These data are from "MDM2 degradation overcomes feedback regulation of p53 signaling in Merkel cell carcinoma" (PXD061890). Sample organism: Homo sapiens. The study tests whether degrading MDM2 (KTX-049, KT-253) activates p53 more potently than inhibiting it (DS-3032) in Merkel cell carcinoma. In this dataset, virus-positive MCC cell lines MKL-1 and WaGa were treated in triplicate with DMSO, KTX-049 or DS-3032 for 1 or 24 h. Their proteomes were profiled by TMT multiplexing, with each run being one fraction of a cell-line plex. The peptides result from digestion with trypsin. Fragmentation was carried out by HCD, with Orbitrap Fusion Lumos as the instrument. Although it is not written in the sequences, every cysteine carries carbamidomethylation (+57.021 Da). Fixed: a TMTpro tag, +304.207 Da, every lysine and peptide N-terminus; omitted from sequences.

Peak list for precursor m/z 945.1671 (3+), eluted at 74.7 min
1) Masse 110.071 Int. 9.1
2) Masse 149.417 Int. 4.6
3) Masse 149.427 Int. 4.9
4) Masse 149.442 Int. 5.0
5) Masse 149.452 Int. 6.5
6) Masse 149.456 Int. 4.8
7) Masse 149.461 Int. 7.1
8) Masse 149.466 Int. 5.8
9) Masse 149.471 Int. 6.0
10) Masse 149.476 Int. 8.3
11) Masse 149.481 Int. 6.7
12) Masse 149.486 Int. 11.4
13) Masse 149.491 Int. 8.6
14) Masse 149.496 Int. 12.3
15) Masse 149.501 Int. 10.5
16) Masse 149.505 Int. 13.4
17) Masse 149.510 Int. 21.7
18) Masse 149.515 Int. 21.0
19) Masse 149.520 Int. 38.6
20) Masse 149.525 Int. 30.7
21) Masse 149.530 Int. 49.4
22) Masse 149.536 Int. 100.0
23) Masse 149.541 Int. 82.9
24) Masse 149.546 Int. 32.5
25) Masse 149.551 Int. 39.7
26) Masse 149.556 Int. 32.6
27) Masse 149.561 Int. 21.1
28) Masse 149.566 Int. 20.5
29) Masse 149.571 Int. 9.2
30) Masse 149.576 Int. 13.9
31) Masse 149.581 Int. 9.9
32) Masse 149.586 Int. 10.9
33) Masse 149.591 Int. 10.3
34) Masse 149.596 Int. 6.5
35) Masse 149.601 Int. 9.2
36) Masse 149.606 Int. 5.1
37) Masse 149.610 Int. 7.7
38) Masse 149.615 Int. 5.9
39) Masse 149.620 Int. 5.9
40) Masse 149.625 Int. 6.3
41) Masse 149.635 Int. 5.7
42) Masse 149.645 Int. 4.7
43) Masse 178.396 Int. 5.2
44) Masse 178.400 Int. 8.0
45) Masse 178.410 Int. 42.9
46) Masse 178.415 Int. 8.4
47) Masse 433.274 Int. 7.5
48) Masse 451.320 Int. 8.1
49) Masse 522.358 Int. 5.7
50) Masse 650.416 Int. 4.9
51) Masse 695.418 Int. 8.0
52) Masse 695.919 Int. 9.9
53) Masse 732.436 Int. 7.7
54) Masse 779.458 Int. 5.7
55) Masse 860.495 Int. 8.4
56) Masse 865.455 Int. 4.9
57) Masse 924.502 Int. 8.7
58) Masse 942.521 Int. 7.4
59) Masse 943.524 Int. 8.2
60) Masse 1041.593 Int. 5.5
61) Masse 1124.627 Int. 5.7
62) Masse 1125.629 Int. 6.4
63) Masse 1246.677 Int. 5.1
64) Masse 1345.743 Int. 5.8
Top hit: QWIQISDAVYHM[Oxidation]VYEQAK [90%]
Molecular formula: C117[13C]14H199N27[15N]4O36S
Calculated monoisotopic mass: 2832.4766 Da
Mass error: +1.0 ppm
Intensity explained: 12%
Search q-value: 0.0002
Protein: Protein Niban 2 (NIBAN2, Q96TA1)
Taxon: Homo sapiens
Measured neutral mass: 2832.479 Da
Order not shown by the fragments: W2-I3, I5-A8, Y10-M12
Ion assignments: 451.320 -> y1, 522.358 -> y2, 650.416 -> y3, 779.458 -> y4, 942.521 -> y5, 1041.593 -> y6, 433.274 -> b1, 732.436 -> b3, 860.495 -> b4, 1246.677 -> b8, 1345.743 -> b9, 924.502 -> y5-H2O, 1124.627 -> y7-CH4SO, 110.071 -> imm(H), 943.524 -> y5 iso1, 1125.629 -> y7-CH4SO iso1